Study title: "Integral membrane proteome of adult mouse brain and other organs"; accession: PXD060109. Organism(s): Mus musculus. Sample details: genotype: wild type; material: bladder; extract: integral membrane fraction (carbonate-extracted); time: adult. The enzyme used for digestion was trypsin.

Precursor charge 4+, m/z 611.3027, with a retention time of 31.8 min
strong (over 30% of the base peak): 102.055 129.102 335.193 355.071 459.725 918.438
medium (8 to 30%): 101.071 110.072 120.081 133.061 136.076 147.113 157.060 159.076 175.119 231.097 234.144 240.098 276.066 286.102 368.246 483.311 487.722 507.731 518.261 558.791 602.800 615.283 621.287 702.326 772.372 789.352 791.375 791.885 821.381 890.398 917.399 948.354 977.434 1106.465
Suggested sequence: KTEEGTSKPLKHESTSSYNYR, 0.90
Modified residues: none
Molecular formula: C104H164N30O38
Calculated mass: 2441.1823 Da
Explained intensity: 22%
Bonds covered: 8 of 20
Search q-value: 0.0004
Source protein: Inositol 1,4,5-trisphosphate-gated calcium channel ITPR1 (Itpr1, P11881)
Organism: Mus musculus
Order not fixed by the main ion series: K1-K8, P9-H12, Y18-Y20
Fragment ions: 102.055 is imm. E, 110.072 is imm. H, 136.076 is imm. Y, 175.119 is y1, 518.261 is b14+++, 615.283 is y4, 702.326 is y5, 789.352 is y6, 791.375 is y13++, 890.398 is y7, 977.434 is y8, 1106.465 is y9